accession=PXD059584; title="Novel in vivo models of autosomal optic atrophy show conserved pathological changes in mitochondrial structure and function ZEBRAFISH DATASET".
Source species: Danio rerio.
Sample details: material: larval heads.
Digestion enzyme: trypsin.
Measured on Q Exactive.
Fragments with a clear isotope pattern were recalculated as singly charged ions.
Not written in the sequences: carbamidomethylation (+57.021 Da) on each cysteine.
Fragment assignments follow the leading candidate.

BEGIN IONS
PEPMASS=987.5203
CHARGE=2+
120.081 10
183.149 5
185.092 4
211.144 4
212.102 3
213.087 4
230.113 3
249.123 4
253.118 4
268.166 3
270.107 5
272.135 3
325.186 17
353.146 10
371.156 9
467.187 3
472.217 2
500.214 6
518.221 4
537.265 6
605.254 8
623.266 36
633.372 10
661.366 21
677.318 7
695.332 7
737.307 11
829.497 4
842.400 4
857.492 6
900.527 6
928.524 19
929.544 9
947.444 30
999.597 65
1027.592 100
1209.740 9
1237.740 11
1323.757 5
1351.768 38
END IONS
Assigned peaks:
- y2 +FS, 253.118
- y6, 623.266
- y7 +N, 737.307
- y9 +PI, 947.444
- b2 +RD, 272.135
- b5 +IYL, 661.366
- b7 +PV, 857.492
- b8 +A, 928.524
- b9 +V, 1027.592
- b11 +PI, 1237.740
- b12 +N, 1351.768
- y6-H2O, 605.254
- a5, 633.372
- a8, 900.527
- a9, 999.597
- a11, 1209.740
- int. LP-CO, 183.149
- int. PD-CO, 185.092
- int. LP, 211.144
- int. NP, 212.102
- int. PD, 213.087
- int. TF, 249.123
- int. PVA, 268.166
- int. PDG, 270.107
- int. PIN, 325.186
- int. PDGT, 371.156
- int. PDGTF, 518.221
- int. PINPD, 537.265
- Imm-F, 120.081
Match: RDIYLPVAVPINPDGTFS (90%)
Mass error: +0.1 ppm
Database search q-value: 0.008
Measured neutral mass: 1973.026 Da
Termini: one end was not made by the enzyme